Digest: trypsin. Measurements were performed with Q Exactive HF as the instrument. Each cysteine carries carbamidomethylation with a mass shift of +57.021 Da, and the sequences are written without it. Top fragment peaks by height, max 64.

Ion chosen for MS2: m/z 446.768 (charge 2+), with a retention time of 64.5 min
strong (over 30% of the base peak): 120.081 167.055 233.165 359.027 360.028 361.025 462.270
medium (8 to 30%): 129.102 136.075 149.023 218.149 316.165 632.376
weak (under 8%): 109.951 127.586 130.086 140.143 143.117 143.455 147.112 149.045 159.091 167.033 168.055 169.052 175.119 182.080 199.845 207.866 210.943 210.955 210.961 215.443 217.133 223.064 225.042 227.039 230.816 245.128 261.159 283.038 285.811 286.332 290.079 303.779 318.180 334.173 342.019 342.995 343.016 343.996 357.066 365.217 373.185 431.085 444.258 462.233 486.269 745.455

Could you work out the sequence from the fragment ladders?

The precursor sits at m/z 446.768 with charge 2+, so the neutral mass is 891.521 Da.

The y series is read from the C-terminus and starts from water plus a proton (19.018):
y1 147.112: +128.094 = K
y2 218.149: +71.037 = A
y3 365.217: +147.068 = F
y4 462.270: +97.053 = P
y6 632.376: +170.106 = a gap that fits A + V, or G + L/I (order open)
y7 745.455: +113.079 = L/I
The whole peptide (MH+) lies 147.07 above the last y ion, matching F

b-ion ladder, read starting at the N-terminus, from a single proton (1.007):
b2 261.159: +260.152 = a gap that fits F + L/I (order open)
b3 318.180: +57.021 = G

Across the two ladders, b 318.180 to the complement of y 462.270: 113.09 = L/I

We match the spectrum to FLGIPFAK, calculated mass 891.522 Da. The masses do not tell L from I, so that choice is not read from the ladders.

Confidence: near certain
Annotated peaks: 120.081 Imm-F; 462.270 y4; 233.165 a2; 632.376 y6; 218.149 y2; 316.165 int PFA; 129.102 y1-H2O; 261.159 b2; 318.180 b3; 745.455 y7; 365.217 y3; 147.112 y1; 444.258 y4-H2O; 130.086 y1-NH3